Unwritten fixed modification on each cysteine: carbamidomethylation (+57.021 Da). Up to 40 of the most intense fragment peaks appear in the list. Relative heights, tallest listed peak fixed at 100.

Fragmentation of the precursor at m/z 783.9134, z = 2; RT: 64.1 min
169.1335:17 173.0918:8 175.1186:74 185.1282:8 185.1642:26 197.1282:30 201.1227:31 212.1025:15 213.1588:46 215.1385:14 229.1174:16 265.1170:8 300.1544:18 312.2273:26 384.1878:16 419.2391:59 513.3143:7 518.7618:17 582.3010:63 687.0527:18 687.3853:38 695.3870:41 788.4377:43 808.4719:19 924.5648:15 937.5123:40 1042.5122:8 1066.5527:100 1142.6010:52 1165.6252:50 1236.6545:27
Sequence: ATGTAVEEIIYPFR 99%
Monoisotopic mass: 1565.8090 Da; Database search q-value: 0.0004; Neutral mass: 1565.812 Da; Residues the ladder does not order: A1-T2, G3-T4, P12-F13
Identified fragments:
y8	1066.5527
y1	175.1186
y4	582.3010
y3	419.2391
y9	1165.6252
y5	695.3870
y7	937.5123
VE-CO internal	201.1227
y10	1236.6545
y6	808.4719
AVE internal	300.1544
VE internal	229.1174
b5-H2O	384.1878
b3-H2O	212.1025
b2	173.0918

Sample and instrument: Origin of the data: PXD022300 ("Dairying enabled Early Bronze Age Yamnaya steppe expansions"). Sample conditions: organism: Homo sapiens; material: dental calculus (ancient). Cleaved with trypsin. The mass spectrometer was Q Exactive HF.